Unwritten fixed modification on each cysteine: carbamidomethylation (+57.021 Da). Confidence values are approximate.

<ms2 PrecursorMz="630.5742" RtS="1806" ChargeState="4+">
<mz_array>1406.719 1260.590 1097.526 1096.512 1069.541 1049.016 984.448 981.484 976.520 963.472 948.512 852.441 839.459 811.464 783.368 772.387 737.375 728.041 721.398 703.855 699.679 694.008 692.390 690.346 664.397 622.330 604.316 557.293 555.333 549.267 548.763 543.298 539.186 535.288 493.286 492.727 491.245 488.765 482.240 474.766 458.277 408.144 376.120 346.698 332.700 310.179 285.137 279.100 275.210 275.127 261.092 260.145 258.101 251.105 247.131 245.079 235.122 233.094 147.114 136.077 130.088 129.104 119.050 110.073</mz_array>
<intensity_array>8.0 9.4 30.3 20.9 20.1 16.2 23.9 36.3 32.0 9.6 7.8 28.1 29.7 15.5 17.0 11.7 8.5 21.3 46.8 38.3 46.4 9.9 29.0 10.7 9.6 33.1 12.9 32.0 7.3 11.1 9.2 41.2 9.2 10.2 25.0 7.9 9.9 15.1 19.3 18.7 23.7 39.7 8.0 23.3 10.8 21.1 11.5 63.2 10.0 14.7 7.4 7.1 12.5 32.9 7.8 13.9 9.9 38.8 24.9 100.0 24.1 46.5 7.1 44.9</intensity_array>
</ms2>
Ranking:
1) RTSLPHFHHPETSRPDSNIYK, 90%
Modified residues: none | Monoisotopic mass: 2518.2466 Da | Precursor error: +8.4 ppm | Intensity explained: 43% | Bond coverage: 9 of 20 | Source protein: Dematin (DMTN, Q08495) | Position in protein: 122-142 | Protein's organism: Homo sapiens | Neutral mass: 2518.268 Da | Residues whose order the peaks leave open: R1-L4, P10-N18
Marked peaks: H immonium 110.073 | y1-18 129.104 | y1-17 130.088 | Y immonium 136.077 | y1 147.114 | y2 310.179 | b6(2+) 346.698 | b4 458.277 | b8(2+) 488.765 | b5 555.333 | b9(2+) 557.293 | a6 664.397 | b6 692.390 | b18(3+) 699.679 | y12(2+) 703.855 | b19(3+) 737.375 | y13(2+) 772.387 | a7 811.464 | b7 839.459 | b8 976.520 | b18(2+) 1049.016
Probable co-eluting peptide: YDEMVESMKK (2+, m/z 630.29): y2 275.210 | b2 279.100 | b3 408.144 | y4 493.286 | b4 539.186 | y5 622.330 | y6 721.398 | y7 852.441 | y8 981.484 | y9 1096.512

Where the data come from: Origin (species): Homo sapiens. Note that fragmentation was by HCD.